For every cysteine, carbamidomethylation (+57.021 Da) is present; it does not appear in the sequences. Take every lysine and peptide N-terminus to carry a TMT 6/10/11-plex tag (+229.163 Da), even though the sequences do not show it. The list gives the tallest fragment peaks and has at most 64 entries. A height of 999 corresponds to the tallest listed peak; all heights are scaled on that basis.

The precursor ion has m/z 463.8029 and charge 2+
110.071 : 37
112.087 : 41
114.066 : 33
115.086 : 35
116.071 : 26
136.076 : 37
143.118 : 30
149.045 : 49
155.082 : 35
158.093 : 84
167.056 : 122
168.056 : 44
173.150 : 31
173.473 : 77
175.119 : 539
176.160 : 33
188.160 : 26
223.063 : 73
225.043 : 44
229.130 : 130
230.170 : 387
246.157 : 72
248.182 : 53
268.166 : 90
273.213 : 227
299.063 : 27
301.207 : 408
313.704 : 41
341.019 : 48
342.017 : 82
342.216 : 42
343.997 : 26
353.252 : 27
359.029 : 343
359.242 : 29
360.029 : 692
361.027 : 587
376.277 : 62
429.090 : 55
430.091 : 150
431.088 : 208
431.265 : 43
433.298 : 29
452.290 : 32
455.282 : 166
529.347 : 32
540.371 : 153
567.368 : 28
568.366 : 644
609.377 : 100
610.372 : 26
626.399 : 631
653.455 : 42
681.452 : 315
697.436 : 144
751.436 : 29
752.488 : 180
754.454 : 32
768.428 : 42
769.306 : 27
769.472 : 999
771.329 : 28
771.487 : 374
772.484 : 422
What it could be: {"APGIIAR": "98%"}
Molecular formula: C39[13C]4H76N11[15N]O10
Monoisotopic mass: 925.5912 Da
Backbone bonds with an ion: 6 of 6
Observed mass: 925.591 Da
Residues whose order the peaks leave open: none
Fragment ions: y1 175.119, y2 246.157, y3 359.242, y5 529.347, y6 626.399, y6^2 313.704, b1 301.207, b3 455.282, b4 568.366, b5 681.452, b6 752.488, y1-NH3 158.093, y2-NH3 229.130, y3-NH3 342.216, y6-NH3 609.377, a1 273.213, a4 540.371, a5 653.455, internal PGI 268.166, internal PGIIA 452.290, immonium R-NH3 112.087, intact tag 230.170

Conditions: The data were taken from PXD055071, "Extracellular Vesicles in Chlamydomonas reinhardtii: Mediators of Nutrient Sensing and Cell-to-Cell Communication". The sample was obtained from Chlamydomonas reinhardtii. Cells grown in TAP or nitrogen-free TAP under continuous light at 25 °C; extracellular vesicles isolated from culture medium and proteins analysed by LC-MS/MS on an Orbitrap Fusion. Conditions of this sample: material: extracellular vesicles from culture medium. Digest: trypsin. The spectra come from Orbitrap Fusion, and fragmentation was by HCD.